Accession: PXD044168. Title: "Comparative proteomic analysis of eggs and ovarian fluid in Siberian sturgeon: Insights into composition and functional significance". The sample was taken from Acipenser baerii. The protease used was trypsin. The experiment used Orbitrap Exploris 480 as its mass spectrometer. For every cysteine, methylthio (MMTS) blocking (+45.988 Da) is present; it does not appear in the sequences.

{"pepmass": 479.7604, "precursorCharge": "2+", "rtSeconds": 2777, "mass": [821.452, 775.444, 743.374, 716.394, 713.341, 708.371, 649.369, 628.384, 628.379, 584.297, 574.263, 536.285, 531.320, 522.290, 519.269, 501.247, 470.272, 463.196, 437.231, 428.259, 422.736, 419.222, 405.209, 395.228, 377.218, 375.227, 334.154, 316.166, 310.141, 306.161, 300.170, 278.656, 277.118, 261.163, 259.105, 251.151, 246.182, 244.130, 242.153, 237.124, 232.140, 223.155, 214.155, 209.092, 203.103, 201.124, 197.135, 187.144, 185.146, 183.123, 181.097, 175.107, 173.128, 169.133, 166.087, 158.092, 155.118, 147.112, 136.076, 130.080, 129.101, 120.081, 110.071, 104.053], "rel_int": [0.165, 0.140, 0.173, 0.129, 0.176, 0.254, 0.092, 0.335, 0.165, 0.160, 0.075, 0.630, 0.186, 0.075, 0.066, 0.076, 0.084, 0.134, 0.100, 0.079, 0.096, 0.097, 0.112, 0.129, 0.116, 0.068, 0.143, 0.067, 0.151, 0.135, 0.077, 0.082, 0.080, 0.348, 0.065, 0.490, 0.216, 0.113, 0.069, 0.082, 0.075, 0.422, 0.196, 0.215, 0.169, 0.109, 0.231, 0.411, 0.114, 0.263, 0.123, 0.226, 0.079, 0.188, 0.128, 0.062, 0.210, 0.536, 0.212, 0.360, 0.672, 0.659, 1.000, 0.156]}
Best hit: HLWFEVK
ID confidence: confident, 99%
Calculated mass: 957.5072 Da
Mass error: -1.0 ppm
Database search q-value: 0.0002
From protein: Low-density lipoprotein receptor-related protein 6 (EOD39_20078, A0A444UWD8)
Observed mass: 957.506 Da
Stretches of unproven order: none
Explained peaks: 110.071 (imm. H), 120.081 (imm. F), 129.101 (y1-18), 147.112 (y1), 223.155 (a2), 246.182 (y2), 251.151 (b2), 375.227 (y3), 419.222 (b3-18), 437.231 (b3), 463.196 (int WFE), 522.290 (y4), 584.297 (b4), 708.371 (y5), 713.341 (b5), 821.452 (y6)